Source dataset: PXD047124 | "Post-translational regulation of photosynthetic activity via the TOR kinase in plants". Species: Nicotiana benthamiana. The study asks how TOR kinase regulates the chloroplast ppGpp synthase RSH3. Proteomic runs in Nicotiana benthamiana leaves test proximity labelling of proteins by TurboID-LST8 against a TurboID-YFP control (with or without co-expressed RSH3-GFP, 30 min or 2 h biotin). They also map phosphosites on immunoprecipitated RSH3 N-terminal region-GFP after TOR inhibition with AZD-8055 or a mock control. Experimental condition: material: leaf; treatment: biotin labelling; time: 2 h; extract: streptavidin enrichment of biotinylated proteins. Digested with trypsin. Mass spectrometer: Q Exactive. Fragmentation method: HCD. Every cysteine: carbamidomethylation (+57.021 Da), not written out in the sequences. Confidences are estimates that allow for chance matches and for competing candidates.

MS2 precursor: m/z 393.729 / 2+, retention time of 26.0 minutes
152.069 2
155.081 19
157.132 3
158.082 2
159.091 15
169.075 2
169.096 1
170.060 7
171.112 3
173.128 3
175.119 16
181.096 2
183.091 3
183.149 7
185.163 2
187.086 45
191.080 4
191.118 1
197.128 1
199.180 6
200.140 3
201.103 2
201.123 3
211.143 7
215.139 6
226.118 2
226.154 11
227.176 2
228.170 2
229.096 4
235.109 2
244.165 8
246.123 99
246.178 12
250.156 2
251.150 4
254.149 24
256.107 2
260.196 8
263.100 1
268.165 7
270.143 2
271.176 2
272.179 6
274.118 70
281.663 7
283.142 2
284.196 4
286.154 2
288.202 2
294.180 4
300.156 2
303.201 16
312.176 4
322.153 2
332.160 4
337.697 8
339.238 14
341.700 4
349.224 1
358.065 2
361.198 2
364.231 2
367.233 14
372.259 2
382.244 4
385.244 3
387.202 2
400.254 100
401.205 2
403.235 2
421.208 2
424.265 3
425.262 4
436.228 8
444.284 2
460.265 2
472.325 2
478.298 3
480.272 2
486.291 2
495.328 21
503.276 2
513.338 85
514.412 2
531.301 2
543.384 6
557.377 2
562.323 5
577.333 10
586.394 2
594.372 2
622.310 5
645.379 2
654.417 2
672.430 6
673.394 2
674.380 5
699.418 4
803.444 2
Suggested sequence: SWLPGVK (0.50) or SWIPGVK (0.50)
Leucine and isoleucine cannot be told apart here.
Observed mass: 785.443 Da
Fragment ions (best match):
y4 400.25
a2 246.12
y5 513.34
b2 274.12
internal-PGV 254.15
internal-PG 155.08
y3 303.20
imm W 159.09
internal-LPGV 367.23
y2 246.18
internal-LP-28 183.15
internal-LP 211.14
internal-LPG 268.17
y6-17^2 341.70
y6 699.42
y4-18 382.24
y2-18 228.17
b3 387.20
b2-18 256.11